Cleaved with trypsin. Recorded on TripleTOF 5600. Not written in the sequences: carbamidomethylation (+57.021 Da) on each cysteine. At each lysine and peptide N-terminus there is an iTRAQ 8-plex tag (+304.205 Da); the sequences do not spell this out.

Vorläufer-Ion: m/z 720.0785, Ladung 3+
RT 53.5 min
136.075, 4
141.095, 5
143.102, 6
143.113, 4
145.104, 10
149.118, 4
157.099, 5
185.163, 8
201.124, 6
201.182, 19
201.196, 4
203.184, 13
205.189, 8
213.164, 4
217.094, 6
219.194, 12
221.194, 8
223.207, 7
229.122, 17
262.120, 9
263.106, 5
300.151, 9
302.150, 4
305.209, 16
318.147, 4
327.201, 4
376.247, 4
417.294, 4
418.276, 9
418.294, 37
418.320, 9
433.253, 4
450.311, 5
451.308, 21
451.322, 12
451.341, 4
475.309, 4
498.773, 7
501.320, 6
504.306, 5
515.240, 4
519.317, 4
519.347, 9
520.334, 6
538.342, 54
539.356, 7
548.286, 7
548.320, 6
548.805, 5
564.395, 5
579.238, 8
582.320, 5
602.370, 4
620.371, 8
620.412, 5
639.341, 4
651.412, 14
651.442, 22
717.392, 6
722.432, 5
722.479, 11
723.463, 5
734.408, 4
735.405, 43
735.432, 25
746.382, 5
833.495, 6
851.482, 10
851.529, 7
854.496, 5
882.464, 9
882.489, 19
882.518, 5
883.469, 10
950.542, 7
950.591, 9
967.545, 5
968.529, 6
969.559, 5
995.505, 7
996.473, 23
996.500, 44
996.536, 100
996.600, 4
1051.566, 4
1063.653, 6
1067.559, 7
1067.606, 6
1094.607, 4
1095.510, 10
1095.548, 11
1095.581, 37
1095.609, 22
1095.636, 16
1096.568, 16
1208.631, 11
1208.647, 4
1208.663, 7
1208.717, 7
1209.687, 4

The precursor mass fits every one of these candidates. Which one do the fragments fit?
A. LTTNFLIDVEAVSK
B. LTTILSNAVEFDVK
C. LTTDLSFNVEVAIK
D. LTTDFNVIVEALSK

Best fit: D
b and y ions matched: 4 for A, 3 for B, 5 for C and 14 for D.

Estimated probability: 0.90
Peak labels:
996.536 → b(6)
538.342 → y(2)
418.294 → b(1)
735.432 → b(4)
1095.609 → b(7)
651.442 → y(3)
882.489 → b(5)
451.322 → y(1)
722.479 → y(4)
519.347 → b(2)
950.591 → y(6)
851.529 → y(5)
1208.663 → b(8)
833.495 → y(5)-H2O
1067.606 → a(7)
1063.653 → y(7)
520.334 → y(2)-H2O
854.496 → a(5)
602.370 → b(3)-H2O